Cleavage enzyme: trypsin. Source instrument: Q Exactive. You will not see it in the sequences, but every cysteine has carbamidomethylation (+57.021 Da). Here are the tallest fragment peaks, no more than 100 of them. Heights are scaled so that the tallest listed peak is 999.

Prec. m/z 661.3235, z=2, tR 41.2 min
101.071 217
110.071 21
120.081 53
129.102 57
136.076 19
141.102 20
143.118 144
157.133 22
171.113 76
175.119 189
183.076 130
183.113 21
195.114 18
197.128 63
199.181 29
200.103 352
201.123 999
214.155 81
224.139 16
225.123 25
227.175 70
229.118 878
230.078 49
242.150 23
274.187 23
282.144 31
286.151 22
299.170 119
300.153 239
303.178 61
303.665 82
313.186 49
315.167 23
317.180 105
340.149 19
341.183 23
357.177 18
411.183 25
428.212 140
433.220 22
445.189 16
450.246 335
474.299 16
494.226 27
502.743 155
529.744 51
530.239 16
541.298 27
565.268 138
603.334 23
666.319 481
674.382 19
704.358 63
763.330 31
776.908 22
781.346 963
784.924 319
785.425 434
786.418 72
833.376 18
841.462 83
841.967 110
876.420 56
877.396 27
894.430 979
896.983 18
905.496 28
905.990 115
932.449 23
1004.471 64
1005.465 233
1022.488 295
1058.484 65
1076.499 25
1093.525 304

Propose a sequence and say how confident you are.
DLAQLDTDFQR (confidence 99%)

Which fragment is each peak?
175.119: y1, 303.178: y2, 450.246: y3, 565.268: y4, 666.319: y5, 781.346: y6, 894.430: y7, 1022.488: y8, 1093.525: y9, 229.118: b2, 300.153: b3, 428.212: b4, 541.298: b5, 286.151: y2-NH3, 433.220: y3-NH3, 763.330: y6-H2O, 876.420: y7-H2O, 877.396: y7-NH3, 1004.471: y8-H2O, 1005.465: y8-NH3, 502.743: y8-H2O^2+, 1076.499: y9-NH3, 282.144: b3-H2O, 411.183: b4-NH3, 201.123: a2, 200.103: int. AQ, 214.155: int. QL-CO, 242.150: int. QL, 313.186: int. LAQ, 357.177: int. QLD, 445.189: int. LDTD, 101.071: immonium Q, 120.081: immonium F

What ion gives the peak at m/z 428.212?
m/z: 428.212 | Ion: b4 | Description: the first 4 residues (DLAQ), charge 1+

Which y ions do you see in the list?
y1, y2, y3, y4, y5, y6, y7, y8 and y9.

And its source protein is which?
Outer membrane family protein (DM43_4044, A0AA88Z1N8, Burkholderia cepacia), residues 98 to 108; number of other genes with the same peptide: 10.